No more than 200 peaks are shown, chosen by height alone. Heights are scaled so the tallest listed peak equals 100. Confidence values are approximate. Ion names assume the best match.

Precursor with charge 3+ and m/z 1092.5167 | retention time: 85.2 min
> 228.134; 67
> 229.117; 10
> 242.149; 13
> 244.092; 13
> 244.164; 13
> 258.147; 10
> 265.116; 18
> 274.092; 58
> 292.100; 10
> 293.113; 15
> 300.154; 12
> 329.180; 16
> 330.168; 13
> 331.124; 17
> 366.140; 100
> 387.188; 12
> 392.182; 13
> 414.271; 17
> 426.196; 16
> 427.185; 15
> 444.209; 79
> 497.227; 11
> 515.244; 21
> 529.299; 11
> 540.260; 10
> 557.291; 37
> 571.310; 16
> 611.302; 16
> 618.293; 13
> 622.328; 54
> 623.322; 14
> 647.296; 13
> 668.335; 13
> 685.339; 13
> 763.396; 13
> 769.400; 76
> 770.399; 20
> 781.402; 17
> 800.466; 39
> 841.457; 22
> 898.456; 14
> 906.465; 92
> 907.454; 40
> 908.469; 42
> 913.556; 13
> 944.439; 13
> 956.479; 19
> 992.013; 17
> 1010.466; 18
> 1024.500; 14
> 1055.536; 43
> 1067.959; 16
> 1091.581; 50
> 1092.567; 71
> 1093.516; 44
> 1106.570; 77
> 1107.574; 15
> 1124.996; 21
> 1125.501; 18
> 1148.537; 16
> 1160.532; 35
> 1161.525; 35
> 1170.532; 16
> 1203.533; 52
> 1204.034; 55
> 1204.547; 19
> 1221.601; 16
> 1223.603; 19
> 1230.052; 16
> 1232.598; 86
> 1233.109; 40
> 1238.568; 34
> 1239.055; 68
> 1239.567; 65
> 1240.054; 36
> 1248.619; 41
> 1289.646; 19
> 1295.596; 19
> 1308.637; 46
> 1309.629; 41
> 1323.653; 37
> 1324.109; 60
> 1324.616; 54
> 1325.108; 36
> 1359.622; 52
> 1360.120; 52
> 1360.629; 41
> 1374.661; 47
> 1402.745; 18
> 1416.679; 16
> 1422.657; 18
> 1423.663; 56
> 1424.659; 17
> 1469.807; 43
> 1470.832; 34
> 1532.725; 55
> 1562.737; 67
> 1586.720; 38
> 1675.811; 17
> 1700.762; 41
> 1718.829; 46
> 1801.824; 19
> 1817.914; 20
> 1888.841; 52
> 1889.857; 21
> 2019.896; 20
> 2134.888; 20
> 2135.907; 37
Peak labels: 622.328 = y(5), 769.400 = y(6) +F, 906.465 = y(7) +H, 1106.570 = y(9) +SL, 1221.601 = y(10) +D, 611.302 = y(10)²⁺, 1308.637 = y(11) +S, 1423.663 = y(12) +N(deam), 1586.720 = y(13) +Y, 1700.762 = y(14) +N, 1801.824 = y(15) +T, 1888.841 = y(16) +S, 2019.896 = y(17) +M, 2134.888 = y(18) +D, 1067.959 = y(18)²⁺, 1203.533 = y(21)²⁺ +SAI, 1239.055 = y(22)²⁺ +A, 1295.596 = y(23)²⁺ +L, 1324.109 = y(24)²⁺ +G, 1359.622 = y(25)²⁺ +A, 228.134 = b(2) +LN, 329.180 = b(3) +T, 444.209 = b(4) +D, 557.291 = b(5) +I, 685.339 = b(7) +AG, 1230.052 = y(22)-H2O²⁺, 426.196 = b(4)-H2O, 427.185 = b(4)-NH3, 540.260 = b(5)-NH3, 668.335 = b(7)-NH3, 781.402 = b(8)-NH3, 529.299 = a(5), 229.117 = int. DI, 242.149 = int. IAG, 300.154 = int. DIA, 330.168 = int. TDI, 331.124 = int. NTD, 387.188 = int. SAID, 770.399 = y(6)+i, 1107.574 = y(9)+i, 1204.034 = y(21)²⁺+i, 1239.567 = y(22)²⁺+i, 1324.616 = y(24)²⁺+i, 1325.108 = y(24)²⁺+2i, 1360.120 = y(25)²⁺+i, 1360.629 = y(25)²⁺+2i, 1424.659 = y(12)+i, 1889.857 = y(16)+i, 2135.907 = y(18)+i
Rank 1: LNTDIAGLASAIDMSTNYN(deam)SDSLHFSNVFR selected as M+1
Estimated confidence: 0.90
Modifications: deamidation on N19; Elemental formula: C141H216N38O50S; Theoretical neutral mass: 3273.5248 Da; Protein: Apolipoprotein B-100 (APOB, P04114); Protein positions: 1868-1897; Protein's organism: Homo sapiens; Measured neutral mass: 3274.528 Da (M+1 peak)

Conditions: This one is from Homo sapiens. Conditions of this sample: material: depleted plasma; treatment: adalimumab; clinical group: axial spondyloarthritis, non-responder. Digest: trypsin. Acquisition was done on Q Exactive HF.